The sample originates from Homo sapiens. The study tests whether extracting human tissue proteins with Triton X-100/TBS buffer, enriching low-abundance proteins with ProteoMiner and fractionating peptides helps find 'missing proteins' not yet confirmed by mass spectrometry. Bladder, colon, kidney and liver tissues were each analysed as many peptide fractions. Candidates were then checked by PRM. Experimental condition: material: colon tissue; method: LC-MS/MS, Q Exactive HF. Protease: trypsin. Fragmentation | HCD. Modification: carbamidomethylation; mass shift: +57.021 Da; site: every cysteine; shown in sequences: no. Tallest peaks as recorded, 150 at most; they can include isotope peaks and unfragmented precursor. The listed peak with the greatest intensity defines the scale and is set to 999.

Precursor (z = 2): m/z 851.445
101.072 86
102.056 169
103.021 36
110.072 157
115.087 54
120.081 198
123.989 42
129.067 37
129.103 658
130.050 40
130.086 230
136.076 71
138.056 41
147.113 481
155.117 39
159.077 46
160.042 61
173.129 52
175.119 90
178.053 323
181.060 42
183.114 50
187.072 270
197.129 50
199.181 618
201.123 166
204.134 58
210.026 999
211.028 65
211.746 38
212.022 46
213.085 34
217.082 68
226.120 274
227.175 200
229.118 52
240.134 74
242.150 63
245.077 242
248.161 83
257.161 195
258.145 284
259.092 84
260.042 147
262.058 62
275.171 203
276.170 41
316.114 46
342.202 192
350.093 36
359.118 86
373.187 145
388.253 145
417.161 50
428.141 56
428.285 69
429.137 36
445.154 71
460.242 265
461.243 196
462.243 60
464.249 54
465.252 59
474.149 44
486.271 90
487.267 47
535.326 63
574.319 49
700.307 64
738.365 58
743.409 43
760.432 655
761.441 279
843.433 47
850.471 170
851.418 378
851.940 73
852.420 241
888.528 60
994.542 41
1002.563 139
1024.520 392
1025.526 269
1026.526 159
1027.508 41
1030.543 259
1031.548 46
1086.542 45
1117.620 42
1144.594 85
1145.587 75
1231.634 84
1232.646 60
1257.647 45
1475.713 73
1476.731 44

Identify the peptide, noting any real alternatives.
ILDENDNKPQFLQK
How sure: 99%
Could also be: none found

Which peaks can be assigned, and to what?
- 101.072: immonium Q
- 102.056: immonium E
- 120.081: immonium F
- 129.103: y1-H2O+
- 130.086: y1-NH3+
- 147.113: y1+
- 199.181: a2+
- 227.175: b2+
- 257.161: y2-H2O+
- 258.145: y2-NH3+
- 275.171: y2+
- 342.202: b3+
- 359.118: DEN internal
- 373.187: PQF internal
- 388.253: y3+
- 474.149: DEND internal
- 486.271: PQFL internal
- 535.326: y4+
- 700.307: b6+
- 738.365: y12++
- 743.409: y6-NH3+
- 760.432: y6+
- 761.441: y6+ 13C
- 888.528: y7+
- 1002.563: y8+
- 1117.620: y9+
- 1231.634: y10+
- 1232.646: y10+ 13C
- 1475.713: y12+

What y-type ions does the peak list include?
y1, y2, y3, y4, y6, y7, y8, y9, y10 and y12.

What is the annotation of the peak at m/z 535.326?
The signal at m/z 535.326 is annotated y4+: the last 4 residues (FLQK), charge 1+.

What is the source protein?
Protocadherin Fat 1 (FAT1, Q14517), residues 1235 to 1248.

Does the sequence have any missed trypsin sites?
The peptide contains none.